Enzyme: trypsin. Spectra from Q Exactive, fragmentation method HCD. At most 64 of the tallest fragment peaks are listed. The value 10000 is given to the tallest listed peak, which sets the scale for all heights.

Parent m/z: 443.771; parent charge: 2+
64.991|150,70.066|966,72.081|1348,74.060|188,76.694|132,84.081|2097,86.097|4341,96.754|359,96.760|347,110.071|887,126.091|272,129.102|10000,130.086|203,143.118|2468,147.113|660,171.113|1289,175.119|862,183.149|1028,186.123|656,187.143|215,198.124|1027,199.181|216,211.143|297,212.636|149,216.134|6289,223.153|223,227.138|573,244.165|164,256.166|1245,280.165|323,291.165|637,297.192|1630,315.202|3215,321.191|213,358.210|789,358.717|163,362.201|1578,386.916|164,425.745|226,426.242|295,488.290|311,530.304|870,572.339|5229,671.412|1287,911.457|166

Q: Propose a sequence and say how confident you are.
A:
1. SKVPIAGSK - 0.99

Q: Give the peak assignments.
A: 147.113 [y_1] | 291.165 [y_3] | 362.201 [y_4] | 572.339 [y_6] | 671.412 [y_7] | 216.134 [b_2] | 315.202 [b_3] | 129.102 [y_1-H2O] | 130.086 [y_1-NH3] | 198.124 [b_2-H2O] | 297.192 [b_3-H2O] | 183.149 [PI-CO internal] | 211.143 [PI internal] | 70.066 [P immonium] | 72.081 [V immonium] | 84.081 [K-NH3 immonium] | 86.097 [L/I immonium]

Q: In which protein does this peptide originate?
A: Histone H2A (TRIADDRAFT_64252, B3S7K4, Trichoplax adhaerens), residues 120 to 128.

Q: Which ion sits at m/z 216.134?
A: m/z 216.134 corresponds to b_2, i.e. the first 2 residues (SK), charge 1+.